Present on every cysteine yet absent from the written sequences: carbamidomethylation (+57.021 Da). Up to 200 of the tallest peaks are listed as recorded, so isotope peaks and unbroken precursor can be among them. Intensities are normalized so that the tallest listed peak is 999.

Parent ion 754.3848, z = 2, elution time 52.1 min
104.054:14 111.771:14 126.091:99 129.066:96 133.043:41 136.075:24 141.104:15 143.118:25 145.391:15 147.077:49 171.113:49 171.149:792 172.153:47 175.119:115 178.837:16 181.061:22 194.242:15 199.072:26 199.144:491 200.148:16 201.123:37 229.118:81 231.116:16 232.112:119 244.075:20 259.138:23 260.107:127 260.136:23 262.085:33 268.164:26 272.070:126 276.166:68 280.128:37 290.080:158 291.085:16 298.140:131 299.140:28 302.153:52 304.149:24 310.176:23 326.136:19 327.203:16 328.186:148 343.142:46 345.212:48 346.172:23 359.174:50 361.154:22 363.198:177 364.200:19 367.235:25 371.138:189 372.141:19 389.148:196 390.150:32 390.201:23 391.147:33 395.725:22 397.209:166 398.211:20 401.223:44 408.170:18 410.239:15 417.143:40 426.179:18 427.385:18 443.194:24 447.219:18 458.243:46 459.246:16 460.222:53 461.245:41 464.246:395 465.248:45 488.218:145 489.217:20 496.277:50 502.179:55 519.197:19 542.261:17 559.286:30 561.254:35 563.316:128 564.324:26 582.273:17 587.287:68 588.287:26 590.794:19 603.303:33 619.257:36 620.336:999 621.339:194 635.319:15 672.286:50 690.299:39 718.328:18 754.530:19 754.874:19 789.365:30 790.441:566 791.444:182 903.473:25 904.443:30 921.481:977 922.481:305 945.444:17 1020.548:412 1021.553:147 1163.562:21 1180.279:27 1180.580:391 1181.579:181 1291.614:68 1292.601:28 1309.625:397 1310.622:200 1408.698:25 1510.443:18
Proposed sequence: VVECVMK[Acetyl]GVTSTR
P(correct): 99%
Modified residues: acetylation on K7
Chemical formula: C62H110N18O21S2
Monoisotopic mass: 1506.7534 Da
Precursor error: +1.1 ppm
Share of listed intensity explained: 86%
Bond coverage: 12 of 12
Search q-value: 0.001
Protein match: Fatty acid-binding protein, adipocyte (Fabp4, P04117)
Protein positions: 115-127
Species: Mus musculus
Specificity: one end was not made by the enzyme
Residues whose order the peaks leave open: none
Marked peaks: 620.336 y6+; 921.481 y8+; 171.149 a2+; 790.441 y7+; 199.144 b2+; 1020.548 y9+; 1309.625 y11+; 464.246 y4+; 1180.580 y10+; 922.481 y8+ 13C; 1310.622 y11+ 13C; 389.148 int(VEC); 621.339 y6+ 13C; 371.138 int(VEC-H2O); 791.444 y7+ 13C; 1181.579 y10+ 13C; 363.198 y3+; 290.080 int(EC); 328.186 b3+; 1021.553 y9+ 13C; 488.218 b4+; 563.316 y5+; 260.107 int(CV); 272.070 int(EC-H2O); 232.112 int(CV-CO); 175.119 y1+; 126.091 immonium K(ac)-NH3; 229.118 int(VE); 276.166 y2+; 587.287 b5+; 1291.614 y11-H2O+; 460.222 a4+; 302.153 int(MK[Acetyl]); 359.174 int(MK[Acetyl]G); 172.153 a2+ 13C; 458.243 int(VMK[Acetyl]G); 465.248 y4+ 13C; 401.223 int(VMK[Acetyl]); 461.245 y8++; 133.043 immonium C(cam); 201.123 int(VT); 561.254 int(CVMK[Acetyl]); 391.147 int(CVM); 262.085 int(EC-CO); 603.303 y6-NH3+; 390.150 int(VEC) 13C; 559.286 a5+; 1292.601 y11-NH3+; 588.287 b5+ 13C; 564.324 y5+ 13C; 903.473 y8-H2O+; 143.118 immonium K(ac); 1408.698 y12+; 259.138 y2-NH3+; 346.172 y3-NH3+; 310.176 b3-H2O+; 395.725 y7++; 1163.562 y10-NH3+; 489.217 b4+ 13C; 590.794 y10++; 364.200 y3+ 13C; 372.141 int(VEC-H2O) 13C; 447.219 y4-NH3+; 718.328 b6+; 945.444 b8+; 459.246 int(VMK[Acetyl]G) 13C; 291.085 int(EC) 13C; 200.148 b2+ 13C; 231.116 int(VM); 327.203 int(K[Acetyl]GV); 104.054 immonium M

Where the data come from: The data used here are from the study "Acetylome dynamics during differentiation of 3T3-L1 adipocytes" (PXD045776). The sample under study is from Mus musculus. The sample: strain: 3T3-L1; material: differentiating adipocyte cells; extract: acetyl-lysine peptide immunoaffinity enrichment. Enzyme used for proteolysis: trypsin. Mass spectrometer used: Q Exactive HF.